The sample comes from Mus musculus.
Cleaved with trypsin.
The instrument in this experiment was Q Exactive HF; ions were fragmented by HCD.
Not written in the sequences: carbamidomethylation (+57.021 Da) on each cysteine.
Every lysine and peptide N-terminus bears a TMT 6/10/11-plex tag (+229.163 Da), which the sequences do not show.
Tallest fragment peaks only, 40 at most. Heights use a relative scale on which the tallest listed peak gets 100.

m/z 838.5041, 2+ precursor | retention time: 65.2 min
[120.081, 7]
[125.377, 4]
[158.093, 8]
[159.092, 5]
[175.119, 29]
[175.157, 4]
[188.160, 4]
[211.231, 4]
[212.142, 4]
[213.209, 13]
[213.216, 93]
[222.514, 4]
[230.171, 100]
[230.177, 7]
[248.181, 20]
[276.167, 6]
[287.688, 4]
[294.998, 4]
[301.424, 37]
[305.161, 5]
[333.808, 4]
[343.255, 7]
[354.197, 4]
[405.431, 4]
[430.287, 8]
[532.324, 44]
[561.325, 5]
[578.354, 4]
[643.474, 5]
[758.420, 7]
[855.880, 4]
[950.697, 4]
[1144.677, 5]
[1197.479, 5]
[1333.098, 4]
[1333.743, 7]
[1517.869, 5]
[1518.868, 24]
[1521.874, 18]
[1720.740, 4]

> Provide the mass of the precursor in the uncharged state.
1674.994 Da, the result of (m/z minus 1.00728) times 2.

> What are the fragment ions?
[(175.119, "y1 +R"), (532.324, "y4 +PLF"), (758.420, "y6 +PE"), (1333.743, "y9 +SMK"), (343.255, "b1 +L"), (430.287, "b2 +S"), (561.325, "b3 +M"), (1144.677, "b6 +KPE"), (158.093, "y1-NH3"), (305.161, "y2-NH3"), (120.081, "immonium F"), (230.171, "cleaved tag")]

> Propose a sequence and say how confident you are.
LSMKPEPLFR
Match probability: 99%
Also possible: none close

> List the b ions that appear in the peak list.
b1, b2, b3 and b6.

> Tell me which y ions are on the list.
y1, y4, y6 and y9.